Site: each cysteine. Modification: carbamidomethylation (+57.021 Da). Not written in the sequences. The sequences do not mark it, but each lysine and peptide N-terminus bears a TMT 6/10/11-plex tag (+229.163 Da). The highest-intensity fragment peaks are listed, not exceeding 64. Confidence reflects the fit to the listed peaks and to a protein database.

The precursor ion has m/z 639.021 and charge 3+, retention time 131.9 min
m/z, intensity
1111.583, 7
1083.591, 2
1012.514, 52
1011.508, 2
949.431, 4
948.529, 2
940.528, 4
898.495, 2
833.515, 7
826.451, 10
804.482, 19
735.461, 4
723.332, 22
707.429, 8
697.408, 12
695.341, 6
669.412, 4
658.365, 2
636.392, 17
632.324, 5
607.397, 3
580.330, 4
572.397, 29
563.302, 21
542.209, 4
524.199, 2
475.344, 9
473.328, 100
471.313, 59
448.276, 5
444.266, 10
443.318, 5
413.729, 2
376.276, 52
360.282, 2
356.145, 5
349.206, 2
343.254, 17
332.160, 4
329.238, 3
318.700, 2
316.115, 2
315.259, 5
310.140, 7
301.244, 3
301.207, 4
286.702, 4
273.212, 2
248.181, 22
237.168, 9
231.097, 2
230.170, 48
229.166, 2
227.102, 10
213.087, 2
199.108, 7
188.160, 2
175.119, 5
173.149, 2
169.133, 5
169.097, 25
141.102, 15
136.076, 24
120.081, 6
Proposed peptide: LQPEEADVPAYPK
Conf.: almost certain
Modified residues: only the fixed ones
Formula: C82[13C]8H141N17[15N]2O26
Cleavages seen: 10 of 12
Measured neutral mass: 1914.041 Da
Order not shown by the fragments: P3-E4, A6-D7
Peak identities: 473.328 [y2], 471.313 [b2], 376.276 [y1], 1012.514 [b7], 230.170 [cleaved tag], 169.097 [internal PA], 136.076 [imm Y], 804.482 [y5], 343.254 [b1], 636.392 [y3], 141.102 [internal PA-CO], 697.408 [b4], 227.102 [internal PE], 826.451 [b5], 237.168 [y2++], 707.429 [y4], 1111.583 [b8], 199.108 [internal PE-CO], 356.145 [internal PEE], 315.259 [a1], 443.318 [a2], 332.160 [internal PAY], 542.209 [internal PEEAD], 669.412 [a4], 1083.591 [a8], 318.700 [y3++], 316.115 [internal EAD]

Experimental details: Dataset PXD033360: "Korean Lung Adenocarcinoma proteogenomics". Sample: Homo sapiens. Recorded for this sample: material: lung tissue; clinical group: never-smoker lung adenocarcinoma without EGFR or ALK alteration; extract: tryptic peptides, high-pH reversed-phase fraction, global proteome; fraction: 6. Digestion enzyme: trypsin. Fragmentation: HCD; instrument: Q Exactive.